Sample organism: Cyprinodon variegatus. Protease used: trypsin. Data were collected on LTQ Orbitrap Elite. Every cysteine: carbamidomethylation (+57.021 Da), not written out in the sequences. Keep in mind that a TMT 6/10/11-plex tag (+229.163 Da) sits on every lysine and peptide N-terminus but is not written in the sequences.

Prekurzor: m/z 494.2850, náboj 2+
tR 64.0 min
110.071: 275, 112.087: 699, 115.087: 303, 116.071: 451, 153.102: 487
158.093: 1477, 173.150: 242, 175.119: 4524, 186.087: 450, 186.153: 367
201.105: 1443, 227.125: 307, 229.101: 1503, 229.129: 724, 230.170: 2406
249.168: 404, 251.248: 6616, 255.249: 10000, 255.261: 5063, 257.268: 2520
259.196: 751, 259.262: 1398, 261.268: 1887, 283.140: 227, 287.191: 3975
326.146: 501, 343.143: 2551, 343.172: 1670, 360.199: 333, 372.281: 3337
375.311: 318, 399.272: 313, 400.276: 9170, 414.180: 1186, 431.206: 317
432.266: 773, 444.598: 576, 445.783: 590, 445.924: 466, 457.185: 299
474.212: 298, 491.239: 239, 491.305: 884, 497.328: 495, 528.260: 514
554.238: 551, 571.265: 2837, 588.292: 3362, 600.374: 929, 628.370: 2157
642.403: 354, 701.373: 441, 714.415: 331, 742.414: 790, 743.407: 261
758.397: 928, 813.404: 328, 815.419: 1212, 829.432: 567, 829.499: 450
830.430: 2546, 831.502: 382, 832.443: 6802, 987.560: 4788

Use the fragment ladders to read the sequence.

The neutral mass is 986.555 Da for the 2+ precursor at m/z 494.2850.

y ions read from the C-terminal end; the starting point is water plus a proton (19.018):
y1 175.119: +156.101 = R
y3 360.199: +185.080 = a mass that would fit A + N, or G + Q
y4 491.239: +131.040 = M
y5 588.292: +97.053 = P
y6 701.373: +113.081 = L/I
From the last y ion up to MH+: 286.19 = G with the terminal +229.16

b series from the N-terminal end, starting value H+ (1.007):
b1 287.191: +286.184 = G with the terminal +229.16
b2 400.276: +113.085 = L/I
b3 497.328: +97.052 = P
b4 628.370: +131.042 = M
b5 742.414: +114.044 = N
Between the last b ion and the whole peptide (MH+ - H2O): 227.14 = a mass that would fit A + R, or L/I + N, or Q + V

Between the cleavages of b 742.414 and y 175.119, by the precursor mass: 71.04 = A

Match = GIPMNAR, mass (calc.) = 986.553 Da. Note that the steps do not separate L from I.

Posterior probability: 99%
Labelled peaks: 175.119 is y(1), 360.199 is y(3), 491.239 is y(4), 588.292 is y(5), 701.373 is y(6), 287.191 is b(1), 400.276 is b(2), 497.328 is b(3), 628.370 is b(4), 742.414 is b(5), 158.093 is y(1)-NH3, 229.129 is y(2)-NH3, 343.172 is y(3)-NH3, 474.212 is y(4)-NH3, 571.265 is y(5)-NH3, 259.196 is a(1), 372.281 is a(2), 600.374 is a(4), 714.415 is a(5), 987.560 is p, 343.143 is internal PMN, 414.180 is internal PMNA, 112.087 is immonium R-NH3, 230.170 is whole tag